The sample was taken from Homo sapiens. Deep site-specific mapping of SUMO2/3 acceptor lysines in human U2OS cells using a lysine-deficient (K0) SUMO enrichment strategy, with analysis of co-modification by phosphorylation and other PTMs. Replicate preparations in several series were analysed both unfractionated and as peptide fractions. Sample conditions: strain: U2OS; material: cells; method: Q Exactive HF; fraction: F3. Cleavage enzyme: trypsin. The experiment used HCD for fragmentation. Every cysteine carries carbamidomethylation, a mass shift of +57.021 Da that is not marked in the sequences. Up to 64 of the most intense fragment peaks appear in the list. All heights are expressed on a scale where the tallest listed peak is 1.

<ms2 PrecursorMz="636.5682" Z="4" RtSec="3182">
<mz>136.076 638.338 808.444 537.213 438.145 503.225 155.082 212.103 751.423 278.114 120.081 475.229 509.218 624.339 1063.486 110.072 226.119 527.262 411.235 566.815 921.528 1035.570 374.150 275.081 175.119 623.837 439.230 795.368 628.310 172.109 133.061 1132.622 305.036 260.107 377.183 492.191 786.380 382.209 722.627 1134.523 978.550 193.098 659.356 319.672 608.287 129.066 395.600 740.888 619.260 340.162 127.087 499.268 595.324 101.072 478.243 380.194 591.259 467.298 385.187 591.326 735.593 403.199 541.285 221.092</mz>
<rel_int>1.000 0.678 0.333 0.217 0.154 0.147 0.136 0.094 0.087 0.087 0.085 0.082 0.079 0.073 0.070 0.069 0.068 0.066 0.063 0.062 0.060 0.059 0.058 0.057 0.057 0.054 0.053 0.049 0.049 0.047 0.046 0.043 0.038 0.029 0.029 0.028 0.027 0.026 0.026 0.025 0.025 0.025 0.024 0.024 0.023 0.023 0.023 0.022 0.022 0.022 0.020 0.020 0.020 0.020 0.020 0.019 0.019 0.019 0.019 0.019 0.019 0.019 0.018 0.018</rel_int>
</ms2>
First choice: GGYPGAPGFTTGYAGGPGGLGLPSHAAR (99%)
Error: +3.3 ppm
Matched intensity: 74%
Bond coverage: 15 of 27
Protein: Zinc finger MIZ domain-containing protein 2 (ZMIZ2, Q8NF64)
Location: 112-139
Stretches of unproven order: G1-Y3, P4-A6, P7-G12, S24-A27
Peak annotations: int GA-CO at 101.07, H immonium at 110.07, F immonium at 120.08, int PG-CO at 127.09, int GA at 129.07, Y immonium at 136.08, int PG at 155.08, y1 at 175.12, int GY-CO at 193.10, int GGP at 212.10, int GY at 221.09, int PGA at 226.12, b3 at 278.11, y6^2+ at 319.67, int PGAPG at 380.19, int PGGLG at 382.21, int PGFT at 403.20, a6 at 475.23, b6 at 503.23, int PGAPGF at 527.26, y5 at 541.29, y12^2+ at 566.82, y13^2+ at 595.32, y14^2+ at 623.84, y14^2+ 13C at 624.34, y6 at 638.34, y15^2+ at 659.36, y16^2+ at 740.89, y7 at 751.42, y8 at 808.44, y9 at 921.53, y10 at 978.55, y11 at 1035.57, b12 at 1063.49, y12 at 1132.62